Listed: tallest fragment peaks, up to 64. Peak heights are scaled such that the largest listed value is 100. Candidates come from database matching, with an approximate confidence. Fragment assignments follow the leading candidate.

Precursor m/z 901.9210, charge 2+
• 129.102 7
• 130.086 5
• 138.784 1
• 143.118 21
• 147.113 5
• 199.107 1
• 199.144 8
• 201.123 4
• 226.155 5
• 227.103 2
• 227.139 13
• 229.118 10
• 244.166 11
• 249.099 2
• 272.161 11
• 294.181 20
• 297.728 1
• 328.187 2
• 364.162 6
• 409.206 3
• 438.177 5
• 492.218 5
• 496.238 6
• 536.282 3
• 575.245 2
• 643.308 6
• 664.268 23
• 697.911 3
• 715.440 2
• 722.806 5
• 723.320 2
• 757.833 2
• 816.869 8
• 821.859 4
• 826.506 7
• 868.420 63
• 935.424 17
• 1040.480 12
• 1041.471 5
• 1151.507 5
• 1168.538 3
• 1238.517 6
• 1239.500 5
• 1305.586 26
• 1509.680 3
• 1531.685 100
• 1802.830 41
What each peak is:
mz,ion
147.113,y1
294.181,y2
409.206,y3
496.238,y4
643.308,y5
868.420,y7
1040.480,y9
1168.538,y10
1305.586,y11
1531.685,y13
816.869,y14^2+
272.161,b2
935.424,b8
129.102,y1-H2O
130.086,y1-NH3
1151.507,y10-NH3
757.833,y13-NH3^2+
143.118,a1
244.166,a2
1802.830,precursor
199.107,int TP
227.103,int PE
364.162,int PEH
438.177,int HQGD
492.218,int PEHQ
575.245,int PQFSD
664.268,int PEHQGD
Likeliest peptide: [+57.0215]-LTPEHQGDPQFSDFK
Estimated confidence: 90%
Alternative assignments: n/a
Modifications: carbamidomethylation on the N-terminus
Matched intensity: 82%
Bonds covered: 11 of 14
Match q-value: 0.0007
Protein match: Type IX secretion system membrane protein PorP/SprF (Fjoh_3951, A5FCV6)
Position in protein: 130-144
Order taken from the database: P3-E4, G7-D8, P9-Q10

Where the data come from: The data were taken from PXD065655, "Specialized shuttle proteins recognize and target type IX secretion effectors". In terms of species, the sample is from Flavobacterium johnsoniae. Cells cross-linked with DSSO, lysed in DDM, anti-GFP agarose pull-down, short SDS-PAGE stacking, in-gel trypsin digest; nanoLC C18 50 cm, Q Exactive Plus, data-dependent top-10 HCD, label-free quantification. Experimental condition: strain: CJ1827 (streptomycin-resistant derivative of ATCC 17061); material: cell lysate; medium: Casitone Yeast Extract (CYE); extract: anti-GFP co-immunoprecipitation after DSSO cross-linking. enzyme=trypsin. The measurements were made on Q Exactive Plus. Where isotope peaks gave a fragment's charge, it was converted to its singly charged m/z.